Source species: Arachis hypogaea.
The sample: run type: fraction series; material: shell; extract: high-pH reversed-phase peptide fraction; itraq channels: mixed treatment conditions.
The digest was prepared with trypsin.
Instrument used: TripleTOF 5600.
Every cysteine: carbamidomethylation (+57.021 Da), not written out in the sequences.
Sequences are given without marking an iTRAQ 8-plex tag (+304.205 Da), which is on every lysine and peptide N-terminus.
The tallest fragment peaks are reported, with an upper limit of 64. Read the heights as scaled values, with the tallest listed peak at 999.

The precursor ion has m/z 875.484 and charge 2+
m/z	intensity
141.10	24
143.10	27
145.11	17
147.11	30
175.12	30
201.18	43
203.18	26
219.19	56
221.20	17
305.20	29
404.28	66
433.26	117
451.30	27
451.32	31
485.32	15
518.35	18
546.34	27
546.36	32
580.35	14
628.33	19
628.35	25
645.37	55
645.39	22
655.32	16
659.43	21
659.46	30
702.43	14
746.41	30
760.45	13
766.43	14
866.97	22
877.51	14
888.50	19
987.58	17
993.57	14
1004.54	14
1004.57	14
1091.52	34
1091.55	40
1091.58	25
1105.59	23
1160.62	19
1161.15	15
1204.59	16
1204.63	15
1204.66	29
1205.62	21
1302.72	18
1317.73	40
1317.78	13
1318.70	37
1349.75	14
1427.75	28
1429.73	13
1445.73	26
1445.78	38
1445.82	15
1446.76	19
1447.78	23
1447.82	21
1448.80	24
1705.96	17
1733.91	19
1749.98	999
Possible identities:
1. QLLSEETPPLYR	0.99
Mods: only the fixed ones
Chemical formula: C72[13C]7H128N19[15N]O24
Calculated monoisotopic mass: 1748.9616 Da
Explained intensity: 17%
Measured neutral mass: 1748.953 Da
Identified fragments:
- y1, 175.12
- y5, 645.37
- y6, 746.41
- y9, 1091.55
- y10, 1204.63
- b1, 433.26
- b2, 546.36
- b3, 659.43
- b6, 1004.57
- b7, 1105.59
- y5-NH3, 628.35
- a2, 518.35
- precursor-NH3^2, 866.97